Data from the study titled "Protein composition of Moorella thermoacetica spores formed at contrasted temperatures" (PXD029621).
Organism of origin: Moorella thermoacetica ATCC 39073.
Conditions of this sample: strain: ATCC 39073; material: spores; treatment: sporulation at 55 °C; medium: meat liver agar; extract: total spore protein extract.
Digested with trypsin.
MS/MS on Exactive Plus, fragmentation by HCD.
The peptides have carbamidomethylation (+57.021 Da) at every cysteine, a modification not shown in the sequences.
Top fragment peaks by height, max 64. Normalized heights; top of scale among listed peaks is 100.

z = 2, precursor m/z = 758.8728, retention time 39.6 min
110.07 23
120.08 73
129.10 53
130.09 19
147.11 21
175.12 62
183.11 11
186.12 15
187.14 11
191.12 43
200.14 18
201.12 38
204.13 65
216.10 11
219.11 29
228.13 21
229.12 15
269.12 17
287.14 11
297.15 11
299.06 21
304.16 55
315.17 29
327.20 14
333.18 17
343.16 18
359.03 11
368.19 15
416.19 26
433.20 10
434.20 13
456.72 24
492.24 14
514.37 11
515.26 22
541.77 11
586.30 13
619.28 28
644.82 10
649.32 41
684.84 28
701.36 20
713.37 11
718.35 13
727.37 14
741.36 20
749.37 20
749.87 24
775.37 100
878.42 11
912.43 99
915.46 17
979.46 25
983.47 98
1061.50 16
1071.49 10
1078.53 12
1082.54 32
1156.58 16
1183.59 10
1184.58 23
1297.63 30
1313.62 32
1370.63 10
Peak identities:
129.10 → y1-H2O
130.09 → y1-NH3
147.11 → y1
186.12 → y2-H2O
201.12 → a2
204.13 → y2
229.12 → b2
315.17 → a3
333.18 → y3
343.16 → b3
644.82 → y11²⁺
701.36 → y12²⁺
727.37 → b6
749.87 → prec-H2O²⁺
1061.50 → y9
1071.49 → b9
1156.58 → y10-H2O
1184.58 → b10
1313.62 → b11
1370.63 → b12
Call: DLNLDRCPSLEGK
Estimated probability: 0.99
PTMs: only the fixed ones
Molecular formula: C62H105N19O23S
Theoretical neutral mass: 1515.7351 Da
Error: -2.7 ppm
Share of listed intensity explained: 28%
Bond coverage: 9 of 12
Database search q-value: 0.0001
Probably mixed in: FAGGTVAHGVWEER, charge 2, m/z 758.37; its peaks: y1 175.12, b2 219.11, y2 304.16, y3 433.20, b5 434.20, y4 619.28, y5 718.35, y6 775.37, y7 912.43, y8 983.47, y9 1082.54, y10 1183.59, y12 1297.63